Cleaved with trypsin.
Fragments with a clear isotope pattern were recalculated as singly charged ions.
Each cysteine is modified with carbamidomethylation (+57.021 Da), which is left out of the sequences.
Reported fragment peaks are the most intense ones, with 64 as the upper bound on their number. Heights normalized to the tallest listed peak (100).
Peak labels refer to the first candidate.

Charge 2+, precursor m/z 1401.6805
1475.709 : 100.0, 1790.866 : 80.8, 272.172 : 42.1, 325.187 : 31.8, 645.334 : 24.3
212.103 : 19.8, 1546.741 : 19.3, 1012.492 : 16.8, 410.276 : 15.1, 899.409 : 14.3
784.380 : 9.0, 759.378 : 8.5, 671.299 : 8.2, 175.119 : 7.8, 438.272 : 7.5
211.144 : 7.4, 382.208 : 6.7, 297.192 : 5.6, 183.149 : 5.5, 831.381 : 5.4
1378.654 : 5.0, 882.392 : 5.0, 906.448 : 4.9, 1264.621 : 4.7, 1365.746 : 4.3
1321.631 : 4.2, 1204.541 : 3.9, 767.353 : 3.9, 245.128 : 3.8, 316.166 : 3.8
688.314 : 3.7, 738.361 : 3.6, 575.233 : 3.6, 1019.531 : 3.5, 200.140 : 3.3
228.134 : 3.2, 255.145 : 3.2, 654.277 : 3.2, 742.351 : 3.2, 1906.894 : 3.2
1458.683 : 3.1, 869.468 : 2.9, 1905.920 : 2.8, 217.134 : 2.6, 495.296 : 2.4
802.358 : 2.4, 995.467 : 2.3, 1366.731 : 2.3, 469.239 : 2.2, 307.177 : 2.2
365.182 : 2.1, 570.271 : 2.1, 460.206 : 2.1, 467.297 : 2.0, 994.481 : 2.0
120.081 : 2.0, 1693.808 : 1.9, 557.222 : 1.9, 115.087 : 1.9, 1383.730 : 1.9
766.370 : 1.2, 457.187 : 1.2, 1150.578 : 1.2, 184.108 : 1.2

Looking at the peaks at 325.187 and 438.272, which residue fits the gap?
The residue matching the gap of 113.085 is leucine or isoleucine (L/I), residue mass 113.084.

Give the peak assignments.
120.08 -> imm. F; 175.12 -> y1; 183.15 -> a2; 184.11 -> internal PN-28; 200.14 -> internal NI-28; 211.14 -> b2; 212.10 -> internal PN; 217.13 -> internal PF-28; 228.13 -> internal NI; 245.13 -> internal PF; 255.15 -> y2-17; 272.17 -> y2; 297.19 -> a3; 307.18 -> b3-18; 316.17 -> internal PFA; 325.19 -> b3; 382.21 -> internal PNIG; 410.28 -> a4; 438.27 -> b4; 457.19 -> internal PGGGGM; 467.30 -> a5; 469.24 -> internal PNIGS; 495.30 -> b5; 645.33 -> y5; 738.36 -> y14(2+); 742.35 -> y6-17; 759.38 -> y6; 766.37 -> b8-18; 767.35 -> b8-17; 784.38 -> b8; 906.45 -> y7; 994.48 -> b10-18; 995.47 -> b10-17; 1012.49 -> b10; 1019.53 -> y8; 1150.58 -> y9; 1264.62 -> y11; 1321.63 -> y12; 1378.65 -> y13; 1458.68 -> y14-17; 1475.71 -> y14; 1546.74 -> y15; 1693.81 -> y16; 1790.87 -> y17

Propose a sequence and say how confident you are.
LPNIGSSDLDPFAPGGGGMLFNPFEPR
Chance of being right: 98%

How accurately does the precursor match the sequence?
Compared with the calculated m/z (1401.6814), the error amounts to -0.7 ppm.

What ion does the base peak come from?
Assignment for m/z 1475.709: y14, i.e. the last 14 residues (PGGGGMLFNPFEPR), charge 1+.

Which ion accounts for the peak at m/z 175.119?
Peak m/z 175.119 -> y1: the last residue (R), charge 1+.